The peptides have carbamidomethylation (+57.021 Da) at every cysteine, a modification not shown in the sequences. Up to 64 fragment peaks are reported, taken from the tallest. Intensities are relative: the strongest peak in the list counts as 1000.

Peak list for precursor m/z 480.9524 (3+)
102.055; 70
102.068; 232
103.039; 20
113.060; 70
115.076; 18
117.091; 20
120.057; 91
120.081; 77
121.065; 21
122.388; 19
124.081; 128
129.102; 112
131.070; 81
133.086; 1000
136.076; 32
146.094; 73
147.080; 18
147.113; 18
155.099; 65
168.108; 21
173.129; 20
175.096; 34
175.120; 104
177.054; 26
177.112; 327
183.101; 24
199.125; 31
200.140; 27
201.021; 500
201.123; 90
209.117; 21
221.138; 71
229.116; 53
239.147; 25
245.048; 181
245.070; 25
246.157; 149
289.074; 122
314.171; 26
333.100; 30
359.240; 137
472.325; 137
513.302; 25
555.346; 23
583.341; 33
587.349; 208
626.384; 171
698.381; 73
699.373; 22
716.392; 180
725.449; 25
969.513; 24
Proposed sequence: AKLEALVEDLIAR 99%
Modified residues: none | Share of listed intensity explained: 27% | Bonds covered: 9 of 12 | Neutral mass: 1439.835 Da | Order taken from the database: A1-K2, L3-A5
What each peak is: imm E = 102.055; y1 = 175.120; b2 = 200.140; y2 = 246.157; int LEA = 314.171; y3 = 359.240; y4 = 472.325; b5 = 513.302; y5 = 587.349; b6 = 626.384; y6-H2O = 698.381; y6-NH3 = 699.373; y6 = 716.392; b7 = 725.449; b9 = 969.513

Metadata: The sample was digested using trypsin. The mass spectrometer used was Q Exactive HF, with HCD as the fragmentation method.